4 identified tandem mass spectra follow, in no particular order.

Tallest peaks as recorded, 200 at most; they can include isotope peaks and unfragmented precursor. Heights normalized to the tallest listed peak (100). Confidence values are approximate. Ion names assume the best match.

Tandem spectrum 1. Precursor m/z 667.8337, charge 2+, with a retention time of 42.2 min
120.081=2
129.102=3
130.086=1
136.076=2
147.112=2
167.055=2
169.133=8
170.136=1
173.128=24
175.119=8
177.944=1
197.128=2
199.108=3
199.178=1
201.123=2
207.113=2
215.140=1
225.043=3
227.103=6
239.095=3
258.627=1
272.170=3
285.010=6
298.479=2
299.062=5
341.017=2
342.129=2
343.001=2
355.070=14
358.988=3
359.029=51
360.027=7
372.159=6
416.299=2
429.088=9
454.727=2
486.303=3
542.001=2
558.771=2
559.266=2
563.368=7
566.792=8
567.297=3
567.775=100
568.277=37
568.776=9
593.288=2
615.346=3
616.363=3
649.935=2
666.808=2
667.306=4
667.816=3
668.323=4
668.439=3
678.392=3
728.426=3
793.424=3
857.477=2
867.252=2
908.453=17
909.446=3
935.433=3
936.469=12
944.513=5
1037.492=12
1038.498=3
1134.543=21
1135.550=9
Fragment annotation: 175.119 y1 +R | 416.299 y3 +IK | 563.368 y4 +F | 678.392 y5 +D | 793.424 y6 +D | 908.453 y7 +D | 454.727 y7++ | 1037.492 y8 +E | 1134.543 y9 +P | 567.775 y9++ | 201.123 b2 +SL | 558.771 y9-H2O++ | 559.266 y9-NH3++ | 173.128 a2 | 199.108 PE-CO internal | 227.103 PE internal | 342.129 PED internal | 120.081 imm(F) | 568.277 y9++ M+1 | 568.776 y9++ M+2 | 1038.498 y8 M+1 | 1135.550 y9 M+1
Top hit: SLPEDDDFIKR (prob. 0.99)

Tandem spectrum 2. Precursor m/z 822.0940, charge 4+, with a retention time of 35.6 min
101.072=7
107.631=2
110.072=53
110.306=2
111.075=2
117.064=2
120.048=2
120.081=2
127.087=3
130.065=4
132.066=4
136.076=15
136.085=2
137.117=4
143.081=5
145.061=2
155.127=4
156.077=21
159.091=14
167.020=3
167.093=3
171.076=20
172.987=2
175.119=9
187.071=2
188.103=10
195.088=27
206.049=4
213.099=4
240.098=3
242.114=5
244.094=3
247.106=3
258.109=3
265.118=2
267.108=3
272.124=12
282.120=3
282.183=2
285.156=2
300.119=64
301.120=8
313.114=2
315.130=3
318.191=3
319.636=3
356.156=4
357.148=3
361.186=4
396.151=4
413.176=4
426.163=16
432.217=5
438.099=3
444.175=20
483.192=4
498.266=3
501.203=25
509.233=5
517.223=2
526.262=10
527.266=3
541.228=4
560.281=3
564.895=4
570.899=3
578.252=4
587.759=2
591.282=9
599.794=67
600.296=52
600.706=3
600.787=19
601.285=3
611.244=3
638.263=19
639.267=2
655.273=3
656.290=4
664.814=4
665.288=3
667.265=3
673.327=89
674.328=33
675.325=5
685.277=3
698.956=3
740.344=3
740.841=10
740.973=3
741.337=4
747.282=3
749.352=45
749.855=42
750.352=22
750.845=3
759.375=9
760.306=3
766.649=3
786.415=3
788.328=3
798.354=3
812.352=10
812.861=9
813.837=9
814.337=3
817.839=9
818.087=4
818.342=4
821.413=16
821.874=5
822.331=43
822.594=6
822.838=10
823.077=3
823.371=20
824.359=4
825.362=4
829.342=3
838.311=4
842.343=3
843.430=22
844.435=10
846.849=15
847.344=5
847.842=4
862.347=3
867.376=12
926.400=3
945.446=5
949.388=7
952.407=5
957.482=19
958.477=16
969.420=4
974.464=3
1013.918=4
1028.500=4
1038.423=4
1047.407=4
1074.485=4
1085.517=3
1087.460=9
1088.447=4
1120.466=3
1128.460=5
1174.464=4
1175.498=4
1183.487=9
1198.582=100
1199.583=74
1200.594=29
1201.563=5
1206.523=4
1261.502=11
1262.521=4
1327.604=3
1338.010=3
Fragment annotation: 156.077 y1 +H | 213.099 y2 +G | 357.148 y4 +GS | 444.175 y5 +S | 501.203 y6 +G | 638.263 y7 +H | 319.636 y7++ | 867.376 y9 +TQ | 1087.460 y11 +GY | 1174.464 y12 +S | 587.759 y12++ | 1261.502 y13 +S | 788.328 y15++ +WQ | 1120.466 y21++ | 195.088 b2 +HG | 282.120 b3 +S | 483.192 b6 +GSG | 611.244 b7 +Q | 842.343 b10 +SSG | 1183.487 b13 +FGH | 570.899 b18+++ | 1128.460 b23++ | 760.306 b16-NH3++ | 846.849 b18-H2O++ | 1047.407 b21-H2O++ | 167.093 a2 | 817.839 parent-NH3++++ | 101.072 imm(Q) | 110.072 imm(H) | 120.081 imm(F) | 136.076 imm(Y) | 159.091 imm(W) | 111.075 imm(H) M+1 | 639.267 y7 M+1 | 818.087 parent-NH3++++ M+1 | 818.342 parent-NH3++++ M+2 | 847.344 b18-H2O++ M+1 | 847.842 b18-H2O++ M+2
Top hit: HGSGSGQSSGFGHHESSSWQSSGYTQHGSGSGH (prob. 0.99)

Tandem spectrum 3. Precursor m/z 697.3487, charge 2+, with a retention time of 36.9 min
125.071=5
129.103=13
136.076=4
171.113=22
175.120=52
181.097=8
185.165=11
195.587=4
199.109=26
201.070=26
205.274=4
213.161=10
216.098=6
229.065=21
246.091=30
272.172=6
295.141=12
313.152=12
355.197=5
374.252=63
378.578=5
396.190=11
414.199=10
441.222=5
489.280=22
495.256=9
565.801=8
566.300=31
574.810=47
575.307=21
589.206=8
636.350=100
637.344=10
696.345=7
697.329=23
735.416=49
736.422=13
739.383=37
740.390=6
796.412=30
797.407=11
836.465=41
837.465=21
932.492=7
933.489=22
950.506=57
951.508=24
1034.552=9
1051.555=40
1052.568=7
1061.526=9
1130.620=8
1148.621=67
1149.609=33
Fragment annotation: 175.120 y1 +R | 374.252 y3 +AK | 489.280 y4 +D | 636.350 y5 +F | 735.416 y6 +V | 836.465 y7 +T | 950.506 y8 +N | 1051.555 y9 +T | 574.810 y10++ +P | 246.091 b2 +MN | 932.492 y8-H2O | 933.489 y8-NH3 | 565.801 y10-H2O++ | 566.300 y10-NH3++ | 229.065 b2-NH3 | 171.113 PT-CO internal | 181.097 PT-H2O internal | 199.109 PT internal | 216.098 TN internal | 295.141 NPT-H2O internal | 313.152 NPT internal | 414.199 PTNT internal | 575.307 y10++ M+1 | 736.422 y6 M+1 | 837.465 y7 M+1 | 951.508 y8 M+1 | 1052.568 y9 M+1
Top hit: MNPTNTVFDAKR (prob. 0.99)

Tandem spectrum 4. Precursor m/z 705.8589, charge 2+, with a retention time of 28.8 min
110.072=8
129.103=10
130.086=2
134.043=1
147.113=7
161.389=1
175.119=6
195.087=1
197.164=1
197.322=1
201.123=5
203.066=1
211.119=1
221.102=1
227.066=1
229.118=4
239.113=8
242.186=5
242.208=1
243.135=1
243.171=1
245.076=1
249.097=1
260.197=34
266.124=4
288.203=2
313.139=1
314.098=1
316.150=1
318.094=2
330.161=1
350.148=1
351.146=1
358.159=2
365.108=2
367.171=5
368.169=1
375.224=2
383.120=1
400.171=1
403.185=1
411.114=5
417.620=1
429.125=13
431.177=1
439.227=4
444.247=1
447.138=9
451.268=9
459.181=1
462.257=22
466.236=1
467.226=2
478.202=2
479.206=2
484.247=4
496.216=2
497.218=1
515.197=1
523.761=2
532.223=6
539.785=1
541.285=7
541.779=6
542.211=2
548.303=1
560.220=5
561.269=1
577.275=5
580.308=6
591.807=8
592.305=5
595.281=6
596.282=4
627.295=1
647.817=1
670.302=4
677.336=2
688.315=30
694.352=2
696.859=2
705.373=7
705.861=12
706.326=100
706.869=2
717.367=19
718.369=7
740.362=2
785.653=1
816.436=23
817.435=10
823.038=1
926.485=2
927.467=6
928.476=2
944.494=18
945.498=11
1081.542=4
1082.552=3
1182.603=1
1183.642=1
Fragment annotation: 175.119 y1 +R | 288.203 y2 +L | 451.268 y3 +Y | 580.308 y4 +E | 717.367 y5 +H | 816.436 y6 +V | 944.494 y7 +Q | 541.285 y8++ +H | 1182.603 y9 +T | 591.807 y9++ | 229.118 b2 +VE | 467.226 b4 +TH | 595.281 b5 +Q | 694.352 b6 +V | 926.485 y7-H2O | 927.467 y7-NH3 | 647.817 y10-NH3++ | 577.275 b5-H2O | 201.123 a2 | 439.227 a4 | 696.859 parent-H2O++ | 705.861 parent++ | 367.171 THQ internal | 496.216 ETHQ internal | 110.072 imm(H) | 592.305 y9++ M+1 | 596.282 b5 M+1 | 718.369 y5 M+1 | 817.435 y6 M+1 | 928.476 y7-NH3 M+1 | 945.498 y7 M+1
Top hit: VETHQVHEYLR (prob. 0.99)

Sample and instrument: Species of origin: Homo sapiens. The method of fragmentation was HCD.